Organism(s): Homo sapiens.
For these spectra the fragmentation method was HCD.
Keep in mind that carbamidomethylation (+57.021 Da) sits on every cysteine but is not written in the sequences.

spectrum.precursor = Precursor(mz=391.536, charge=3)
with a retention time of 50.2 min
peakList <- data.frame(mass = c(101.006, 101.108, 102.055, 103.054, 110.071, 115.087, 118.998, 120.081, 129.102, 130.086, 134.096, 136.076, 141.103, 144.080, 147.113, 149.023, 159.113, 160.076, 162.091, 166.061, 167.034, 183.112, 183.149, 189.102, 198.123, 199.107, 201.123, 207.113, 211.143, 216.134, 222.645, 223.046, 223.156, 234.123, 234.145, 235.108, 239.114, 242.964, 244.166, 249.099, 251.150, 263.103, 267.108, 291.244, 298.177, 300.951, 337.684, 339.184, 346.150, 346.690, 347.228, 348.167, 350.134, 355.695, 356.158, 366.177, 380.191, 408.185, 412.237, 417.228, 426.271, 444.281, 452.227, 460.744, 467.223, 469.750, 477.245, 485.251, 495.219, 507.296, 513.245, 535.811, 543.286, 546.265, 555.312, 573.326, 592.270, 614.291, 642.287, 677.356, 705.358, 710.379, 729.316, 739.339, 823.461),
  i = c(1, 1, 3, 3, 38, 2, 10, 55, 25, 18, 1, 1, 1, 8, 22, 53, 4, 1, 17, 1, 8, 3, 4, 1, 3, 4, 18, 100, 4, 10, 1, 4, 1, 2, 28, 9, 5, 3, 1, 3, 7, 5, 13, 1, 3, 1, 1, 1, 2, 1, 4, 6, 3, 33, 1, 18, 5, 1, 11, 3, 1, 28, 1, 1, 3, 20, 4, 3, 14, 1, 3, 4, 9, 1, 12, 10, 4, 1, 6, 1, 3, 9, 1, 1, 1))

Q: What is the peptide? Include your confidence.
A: SFDLHEPLSK, confident, 99%

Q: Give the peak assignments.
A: 101.108 Imm-K, 102.055 Imm-E, 110.071 Imm-H, 120.081 Imm-F, 129.102 y1-H2O, 130.086 y1-NH3, 147.113 y1, 183.112 LS-H2O internal, 183.149 PL-CO internal, 201.123 LS internal, 207.113 a2, 211.143 PL internal, 216.134 y2-H2O, 222.645 y4(2+), 223.156 LH-CO internal, 234.145 y2, 235.108 b2, 239.114 HE-CO internal, 249.099 HE-H2O internal, 251.150 LH internal, 263.103 FD internal, 267.108 HE internal, 298.177 PLS internal, 346.690 y6-H2O(2+), 347.228 y3, 350.134 b3, 355.695 y6(2+), 356.158 b6-H2O(2+), 366.177 DLH internal, 380.191 LHE internal, 412.237 y7(2+), 426.271 y4-H2O, 444.281 y4, 460.744 y8-H2O(2+), 469.750 y8(2+), 477.245 LHEP internal, 495.219 DLHE internal, 513.245 FDLH internal, 543.286 y9(2+), 555.312 y5-H2O, 573.326 y5, 710.379 y6, 729.316 b6, 823.461 y7

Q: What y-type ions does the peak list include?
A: y1, y2, y3, y4, y5, y6, y7, y8 and y9.

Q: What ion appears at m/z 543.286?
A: m/z 543.286: y9(2+), the last 9 residues (FDLHEPLSK), charge 2+.